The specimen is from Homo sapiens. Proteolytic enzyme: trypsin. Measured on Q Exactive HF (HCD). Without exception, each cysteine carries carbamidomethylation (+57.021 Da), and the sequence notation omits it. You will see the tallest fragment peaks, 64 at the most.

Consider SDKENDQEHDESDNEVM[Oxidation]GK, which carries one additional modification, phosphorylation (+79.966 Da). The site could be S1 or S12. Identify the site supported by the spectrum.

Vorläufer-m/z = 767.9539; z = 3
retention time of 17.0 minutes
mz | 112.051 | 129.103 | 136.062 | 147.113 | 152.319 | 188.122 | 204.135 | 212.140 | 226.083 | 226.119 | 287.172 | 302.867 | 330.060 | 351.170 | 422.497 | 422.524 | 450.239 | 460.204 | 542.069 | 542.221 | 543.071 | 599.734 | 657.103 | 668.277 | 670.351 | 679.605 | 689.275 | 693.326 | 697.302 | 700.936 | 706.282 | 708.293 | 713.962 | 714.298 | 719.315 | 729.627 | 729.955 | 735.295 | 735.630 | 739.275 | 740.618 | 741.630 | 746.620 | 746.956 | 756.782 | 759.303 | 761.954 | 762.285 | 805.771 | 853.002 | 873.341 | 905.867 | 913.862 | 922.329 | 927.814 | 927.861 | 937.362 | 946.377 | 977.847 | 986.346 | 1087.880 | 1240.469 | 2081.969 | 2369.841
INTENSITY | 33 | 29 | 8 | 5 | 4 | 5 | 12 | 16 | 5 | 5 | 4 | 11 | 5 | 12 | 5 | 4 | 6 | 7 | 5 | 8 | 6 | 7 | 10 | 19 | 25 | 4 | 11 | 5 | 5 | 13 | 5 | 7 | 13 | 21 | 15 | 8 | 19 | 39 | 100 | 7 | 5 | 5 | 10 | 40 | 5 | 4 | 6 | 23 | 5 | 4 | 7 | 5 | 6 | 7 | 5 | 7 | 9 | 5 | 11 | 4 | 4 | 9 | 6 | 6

SDKENDQEHDES[Phospho]DNEVM[Oxidation]GK, modified at S12. b4 at 460.204, b9^2 at 542.221 and b6 at 689.275 can be explained by S12 but not by S1.

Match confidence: confident, 99%
Fragment assignments:
129.103 y1-H2O
147.113 y1
204.135 y2
287.172 y3-CH4SO
351.170 y3
450.239 y4
460.204 b4
542.221 b9^2
599.734 b10^2
689.275 b6
693.326 y6
735.295 precursor-H3PO4^3
735.630 precursor-H3PO4^3 iso1
746.620 precursor-CH4SO^3
761.954 precursor-H2O^3
762.285 precursor-NH3^3
937.362 y16-H3PO4^2
946.377 b8
977.847 y16-NH3^2
986.346 y16^2